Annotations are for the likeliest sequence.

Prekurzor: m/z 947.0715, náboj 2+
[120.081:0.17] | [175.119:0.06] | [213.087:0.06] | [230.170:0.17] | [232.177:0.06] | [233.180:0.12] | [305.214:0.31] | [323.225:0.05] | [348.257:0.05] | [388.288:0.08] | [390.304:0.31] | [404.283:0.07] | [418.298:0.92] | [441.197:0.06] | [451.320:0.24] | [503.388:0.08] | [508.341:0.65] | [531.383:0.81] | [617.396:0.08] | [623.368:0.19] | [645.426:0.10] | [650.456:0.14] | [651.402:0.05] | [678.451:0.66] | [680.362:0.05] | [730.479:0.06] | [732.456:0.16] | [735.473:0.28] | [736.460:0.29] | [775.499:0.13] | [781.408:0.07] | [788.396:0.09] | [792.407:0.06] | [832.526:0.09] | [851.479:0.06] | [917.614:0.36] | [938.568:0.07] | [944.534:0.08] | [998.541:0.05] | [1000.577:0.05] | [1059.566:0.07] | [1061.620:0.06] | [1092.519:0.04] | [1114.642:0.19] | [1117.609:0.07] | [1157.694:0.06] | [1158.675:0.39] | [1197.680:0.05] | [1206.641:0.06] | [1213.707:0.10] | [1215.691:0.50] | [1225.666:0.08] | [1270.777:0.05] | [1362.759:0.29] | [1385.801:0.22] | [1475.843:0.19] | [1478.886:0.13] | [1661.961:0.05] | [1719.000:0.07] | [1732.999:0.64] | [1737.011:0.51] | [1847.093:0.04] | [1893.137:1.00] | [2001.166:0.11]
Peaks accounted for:
m/z 120.081: Imm-F
m/z 213.087: internal-PD
m/z 305.214: cleaved tag
m/z 390.304: a1
m/z 418.298: b1
m/z 441.197: internal-PDLD
m/z 451.320: y1
m/z 503.388: a2
m/z 508.341: y2
m/z 531.383: b2
m/z 623.368: y3
m/z 650.456: a3
m/z 678.451: b3
m/z 735.473: b4
m/z 832.526: b5
m/z 851.479: y5
m/z 1061.620: y7
m/z 1157.694: b8
m/z 1158.675: y8
m/z 1197.680: y9-18
m/z 1215.691: y9
m/z 1270.777: b9
m/z 1362.759: y10
m/z 1385.801: b10
m/z 1475.843: y11
m/z 1893.137: precursor
Plausible peptides:
- (tmtpro)-LLFGPLPDLDGK(tmtpro) 99%
Modifications: a TMTpro tag on the N-terminus and a TMTpro tag on K12 | Backbone bonds with an ion: 10 of 11 | Neutral mass: 1892.128 Da | Order not shown by the fragments: L6-P7

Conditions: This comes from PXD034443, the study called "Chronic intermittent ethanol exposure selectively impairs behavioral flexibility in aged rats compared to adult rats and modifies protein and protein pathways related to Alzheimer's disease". This sample is of Rattus norvegicus origin. Sample details: material: hippocampus; time: aged (70 weeks old at start); tmt mix: ethanol gavage and water gavage rats; fraction: 5. Digested with trypsin. The instrument was Q Exactive HF.